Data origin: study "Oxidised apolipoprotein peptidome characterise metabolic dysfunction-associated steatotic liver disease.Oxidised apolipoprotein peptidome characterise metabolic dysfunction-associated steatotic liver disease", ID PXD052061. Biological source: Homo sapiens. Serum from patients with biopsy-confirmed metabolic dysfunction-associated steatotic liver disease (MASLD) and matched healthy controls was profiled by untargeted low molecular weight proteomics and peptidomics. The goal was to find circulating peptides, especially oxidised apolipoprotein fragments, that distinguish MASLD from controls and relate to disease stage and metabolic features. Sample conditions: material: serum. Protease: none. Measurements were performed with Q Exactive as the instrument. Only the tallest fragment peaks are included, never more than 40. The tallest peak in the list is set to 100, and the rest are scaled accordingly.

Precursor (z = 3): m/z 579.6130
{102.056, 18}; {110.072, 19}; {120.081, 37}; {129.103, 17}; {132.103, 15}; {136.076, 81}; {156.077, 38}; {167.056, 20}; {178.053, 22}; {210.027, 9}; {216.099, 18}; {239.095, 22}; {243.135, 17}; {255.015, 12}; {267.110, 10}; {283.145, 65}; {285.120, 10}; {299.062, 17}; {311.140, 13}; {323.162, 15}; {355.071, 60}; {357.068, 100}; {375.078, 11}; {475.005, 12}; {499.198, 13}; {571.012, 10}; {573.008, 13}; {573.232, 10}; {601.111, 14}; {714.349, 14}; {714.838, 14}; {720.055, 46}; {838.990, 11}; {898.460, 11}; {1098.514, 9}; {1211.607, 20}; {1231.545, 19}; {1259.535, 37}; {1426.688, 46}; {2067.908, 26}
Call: YFSQLSNNAKEAVEH
Assignment confidence: probable, 90%
Calculated mass: 1735.8166 Da
Intensity explained: 38%
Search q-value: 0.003
Source protein: Apolipoprotein A-IV (APOA4, P06727)
Species: Homo sapiens
Observed mass: 1735.817 Da
Marked peaks:
{102.056, 18} E immonium; {110.072, 19} H immonium; {120.081, 37} F immonium; {129.103, 17} none; {132.103, 15} none; {136.076, 81} Y immonium; {156.077, 38} y1; {167.056, 20} none; {178.053, 22} none; {210.027, 9} none; {216.099, 18} none; {239.095, 22} none; {243.135, 17} none; {255.015, 12} none; {267.110, 10} y2-H2O; {283.145, 65} a2; {285.120, 10} y2; {299.062, 17} none; {311.140, 13} b2; {323.162, 15} none; {355.071, 60} none; {357.068, 100} none; {375.078, 11} none; {475.005, 12} none; {499.198, 13} none; {571.012, 10} none; {573.008, 13} none; {573.232, 10} none; {601.111, 14} none; {714.349, 14} none; {714.838, 14} none; {720.055, 46} none; {838.990, 11} none; {898.460, 11} none; {1098.514, 9} y10; {1211.607, 20} y11; {1231.545, 19} none; {1259.535, 37} none; {1426.688, 46} y13; {2067.908, 26} none